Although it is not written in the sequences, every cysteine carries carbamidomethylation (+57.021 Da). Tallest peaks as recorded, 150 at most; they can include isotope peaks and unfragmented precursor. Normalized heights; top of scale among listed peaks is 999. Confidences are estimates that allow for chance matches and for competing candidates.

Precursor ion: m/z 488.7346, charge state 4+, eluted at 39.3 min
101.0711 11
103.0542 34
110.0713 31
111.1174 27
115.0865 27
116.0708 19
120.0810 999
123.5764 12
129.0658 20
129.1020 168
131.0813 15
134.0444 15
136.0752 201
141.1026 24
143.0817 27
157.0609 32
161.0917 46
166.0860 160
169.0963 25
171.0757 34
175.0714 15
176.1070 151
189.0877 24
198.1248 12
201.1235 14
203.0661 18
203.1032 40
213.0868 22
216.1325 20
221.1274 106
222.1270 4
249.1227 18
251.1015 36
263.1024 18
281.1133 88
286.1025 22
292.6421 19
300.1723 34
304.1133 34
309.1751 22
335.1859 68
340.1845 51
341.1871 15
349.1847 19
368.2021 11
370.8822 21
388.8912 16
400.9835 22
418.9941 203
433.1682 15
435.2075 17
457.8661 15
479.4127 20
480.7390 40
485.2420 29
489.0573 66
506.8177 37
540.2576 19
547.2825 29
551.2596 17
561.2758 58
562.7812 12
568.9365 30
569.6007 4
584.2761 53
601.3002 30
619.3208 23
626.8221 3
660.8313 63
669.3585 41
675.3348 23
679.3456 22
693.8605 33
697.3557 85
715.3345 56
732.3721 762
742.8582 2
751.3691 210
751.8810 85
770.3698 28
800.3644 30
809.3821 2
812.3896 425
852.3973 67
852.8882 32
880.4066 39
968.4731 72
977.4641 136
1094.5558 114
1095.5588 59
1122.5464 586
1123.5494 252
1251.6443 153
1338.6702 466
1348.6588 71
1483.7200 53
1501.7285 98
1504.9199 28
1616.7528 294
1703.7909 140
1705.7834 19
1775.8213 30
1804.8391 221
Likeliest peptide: FTSDYSKYLDSRRAQD
How sure: 0.99
PTMs: none; Elemental formula: C84H126N24O30; Precursor error: +1.1 ppm; Neutral mass: 1950.909 Da
Peak labels: 134.0444 y1, 732.3721 y6, 480.7390 y8^2+, 1251.6443 y10, 1338.6702 y11, 1501.7285 y12, 751.3691 y12^2+, 1616.7528 y13, 1703.7909 y14, 852.3973 y14^2+, 1804.8391 y15, 249.1227 b2, 660.8313 y11-H2O^2+, 1483.7200 y12-H2O, 742.8582 y12-NH3^2+, 800.3644 y13-NH3^2+, 433.1682 b4-H2O, 221.1274 a2, 161.0917 internal TS-CO, 171.0757 internal TS-H2O, 175.0714 internal SD-CO, 189.0877 internal TS, 198.1248 internal SK-H2O, 203.0661 internal SD, 216.1325 internal SK, 251.1015 internal YS, 286.1025 internal TSD-H2O, 304.1133 internal TSD, 101.0711 Q immonium, 120.0810 F immonium, 136.0752 Y immonium

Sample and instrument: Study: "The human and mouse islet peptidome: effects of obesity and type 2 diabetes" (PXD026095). The study covers Homo sapiens and Mus musculus. Note that the peptides were measured with no protease digestion. Instrument for these spectra: Q Exactive.